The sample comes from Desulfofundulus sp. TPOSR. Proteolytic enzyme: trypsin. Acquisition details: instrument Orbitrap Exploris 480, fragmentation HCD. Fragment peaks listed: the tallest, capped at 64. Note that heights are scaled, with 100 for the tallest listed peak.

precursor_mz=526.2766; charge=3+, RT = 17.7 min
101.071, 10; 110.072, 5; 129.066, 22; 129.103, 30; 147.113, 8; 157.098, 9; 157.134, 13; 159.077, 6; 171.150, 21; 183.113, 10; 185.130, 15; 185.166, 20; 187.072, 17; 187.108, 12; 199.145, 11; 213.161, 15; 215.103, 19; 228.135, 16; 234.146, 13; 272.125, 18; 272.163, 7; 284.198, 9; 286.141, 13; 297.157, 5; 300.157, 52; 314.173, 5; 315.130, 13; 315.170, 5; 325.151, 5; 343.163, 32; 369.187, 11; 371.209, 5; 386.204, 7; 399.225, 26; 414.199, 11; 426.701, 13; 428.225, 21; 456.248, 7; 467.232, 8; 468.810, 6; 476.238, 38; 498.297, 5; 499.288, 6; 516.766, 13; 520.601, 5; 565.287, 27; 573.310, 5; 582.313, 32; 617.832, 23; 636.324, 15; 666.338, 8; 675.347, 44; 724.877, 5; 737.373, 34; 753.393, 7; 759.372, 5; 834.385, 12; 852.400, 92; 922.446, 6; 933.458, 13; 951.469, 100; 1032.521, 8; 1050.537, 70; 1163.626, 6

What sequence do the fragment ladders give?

For precursor m/z 526.2766 and charge 3+: neutral mass 1575.808 Da.

y fragments, read from the C-terminus, starting with one water and one proton (19.018):
y1 147.113: +128.095 = K
y2 234.146: +87.033 = S
y3 371.209: +137.063 = H
y4 428.225: +57.016 = G
y5 565.287: +137.062 = H
y6 636.324: +71.037 = A
y7 737.373: +101.049 = T
y8 852.400: +115.027 = D
y9 951.469: +99.069 = V
y10 1050.537: +99.068 = V
y11 1163.626: +113.089 = L/I
The gap from the last y ion to the whole peptide (MH+) is 413.19, which corresponds to unidentified residues

Stepping through the b ions from the N-terminus, beginning from a proton (1.007):
b? 129.066: +128.059 = a gap, perhaps Q, or A + G
b? 228.135: +99.069 = V
b? 343.163: +115.028 = D
b? 414.199: +71.036 = A

These steps get as far as [gap 128.059]VDALVVDTAHGHSK, leaving the gaps open. Each L may be isoleucine.

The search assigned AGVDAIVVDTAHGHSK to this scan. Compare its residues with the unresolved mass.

AG weighs 128.059, for the gap of 128.059.
Calculated mass 1575.801 Da; observed 1575.808 Da.

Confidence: high, 99%
Ion assignments: 147.113 is y1; 234.146 is y2; 371.209 is y3; 428.225 is y4; 565.287 is y5; 636.324 is y6; 737.373 is y7; 369.187 is y7^2+; 852.400 is y8; 426.701 is y8^2+; 951.469 is y9; 476.238 is y9^2+; 1050.537 is y10; 1163.626 is y11; 582.313 is y11^2+; 617.832 is y12^2+; 675.347 is y13^2+; 724.877 is y14^2+; 753.393 is y15^2+; 129.066 is b2; 228.135 is b3; 343.163 is b4; 414.199 is b5; 129.103 is y1-H2O; 834.385 is y8-H2O; 933.458 is y9-H2O; 467.232 is y9-H2O^2+; 1032.521 is y10-H2O; 516.766 is y10-H2O^2+; 573.310 is y11-H2O^2+; 666.338 is y13-H2O^2+; 325.151 is b4-H2O; 101.071 is a2; 315.170 is a4; 386.204 is a5; 520.601 is prec-NH3^3+; 157.098 is internal-GV; 157.134 is internal-AI-CO; 159.077 is internal-DA-CO; 171.150 is internal-VV-CO; 185.130 is internal-AI; 185.166 is internal-IV-CO; 187.072 is internal-DA; 187.108 is internal-VD-CO; 199.145 is internal-VV; 213.161 is internal-IV; 215.103 is internal-VD; 272.125 is internal-GVD; 284.198 is internal-AIV; 286.141 is internal-VDA; 300.157 is internal-DAI; 314.173 is internal-VVD; 399.225 is internal-VDAI; 110.072 is H immonium